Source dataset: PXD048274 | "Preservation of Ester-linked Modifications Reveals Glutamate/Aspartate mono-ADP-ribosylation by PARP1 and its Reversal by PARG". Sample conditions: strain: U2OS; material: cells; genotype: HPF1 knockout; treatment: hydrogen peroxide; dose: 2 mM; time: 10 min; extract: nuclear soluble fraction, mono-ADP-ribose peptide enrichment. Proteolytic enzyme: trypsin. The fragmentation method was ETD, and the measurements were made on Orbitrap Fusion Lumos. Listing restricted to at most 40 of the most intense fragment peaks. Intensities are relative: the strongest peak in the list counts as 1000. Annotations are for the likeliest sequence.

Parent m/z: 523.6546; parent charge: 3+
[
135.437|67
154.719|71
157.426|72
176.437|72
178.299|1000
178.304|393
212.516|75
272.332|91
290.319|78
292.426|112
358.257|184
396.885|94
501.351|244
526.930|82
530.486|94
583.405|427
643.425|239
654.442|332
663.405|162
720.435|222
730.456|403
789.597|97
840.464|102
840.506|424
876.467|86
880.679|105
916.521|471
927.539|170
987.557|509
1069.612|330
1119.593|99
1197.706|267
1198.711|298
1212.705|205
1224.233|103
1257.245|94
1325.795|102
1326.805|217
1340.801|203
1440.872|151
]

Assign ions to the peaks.
358.257 = z3 +KVK | 583.405 = z5 +KP | 654.442 = z6 +A | 840.506 = z8 +GE | 927.539 = z9 +S | 1069.612 = z11 +AA | 1197.706 = z12 +K | 1325.795 = z13 +K | 663.405 = z13 2+ | 501.351 = c4 | 643.425 = c6 +AA | 730.456 = c7 +S | 916.521 = c9 +GE | 987.557 = c10 +A | 1212.705 = c12 +KP | 1340.801 = c13 +K | 720.435 = c14 2+ +V | 1198.711 = z12+H | 1326.805 = z13+H

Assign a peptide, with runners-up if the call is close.
LNKKAASGEAKPKVK
Probability correct: 0.99